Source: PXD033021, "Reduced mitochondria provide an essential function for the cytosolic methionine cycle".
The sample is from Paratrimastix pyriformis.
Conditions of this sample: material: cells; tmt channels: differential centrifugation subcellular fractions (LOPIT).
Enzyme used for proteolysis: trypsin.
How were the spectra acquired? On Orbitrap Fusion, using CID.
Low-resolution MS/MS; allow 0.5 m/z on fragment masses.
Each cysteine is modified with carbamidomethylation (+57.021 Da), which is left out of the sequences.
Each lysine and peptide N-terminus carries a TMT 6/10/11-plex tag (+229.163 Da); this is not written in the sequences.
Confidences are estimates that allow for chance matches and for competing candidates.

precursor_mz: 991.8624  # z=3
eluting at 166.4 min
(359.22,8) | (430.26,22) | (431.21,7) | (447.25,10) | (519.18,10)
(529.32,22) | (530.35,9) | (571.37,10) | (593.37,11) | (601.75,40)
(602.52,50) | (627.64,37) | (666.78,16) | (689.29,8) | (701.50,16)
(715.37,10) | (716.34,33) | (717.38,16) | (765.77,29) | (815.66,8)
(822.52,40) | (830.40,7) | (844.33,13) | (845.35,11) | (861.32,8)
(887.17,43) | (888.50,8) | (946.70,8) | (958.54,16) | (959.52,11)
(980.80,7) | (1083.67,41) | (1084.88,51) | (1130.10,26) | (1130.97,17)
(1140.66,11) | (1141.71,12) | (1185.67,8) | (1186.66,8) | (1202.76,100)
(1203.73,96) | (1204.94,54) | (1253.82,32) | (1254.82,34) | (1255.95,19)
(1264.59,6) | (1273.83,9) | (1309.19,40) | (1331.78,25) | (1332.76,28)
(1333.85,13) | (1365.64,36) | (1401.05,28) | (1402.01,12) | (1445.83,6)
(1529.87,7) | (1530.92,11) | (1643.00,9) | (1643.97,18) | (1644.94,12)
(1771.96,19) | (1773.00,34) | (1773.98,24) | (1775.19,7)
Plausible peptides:
1. TVVWN(deam)GPVGIFEIEPFNQGTQAIAR	secure, 98%
Modified residues: deamidation on N5 | Molecular formula: C134[13C]4H210N33[15N]O39 | Calculated monoisotopic mass: 2972.5599 Da | Backbone bonds with an ion: 13 of 24 | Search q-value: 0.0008
Marked peaks:
359.22  y(3)
716.34  y(7)
844.33  y(8)
958.54  y(9)
1202.76  y(11)
601.75  y(11)++
1331.78  y(12)
666.78  y(12)++
861.32  y(15)++
529.32  b(3)
715.37  b(4)
830.40  b(5)
1083.67  b(8)
1140.66  b(9)
1253.82  b(10)
627.64  b(10)++
1529.87  b(12)
765.77  b(12)++
1643.00  b(13)
1771.96  b(14)
1185.67  y(11)-NH3
430.26  y(4) or b(2)
530.35  b(3) isotope
717.38  y(7) isotope
959.52  y(9) isotope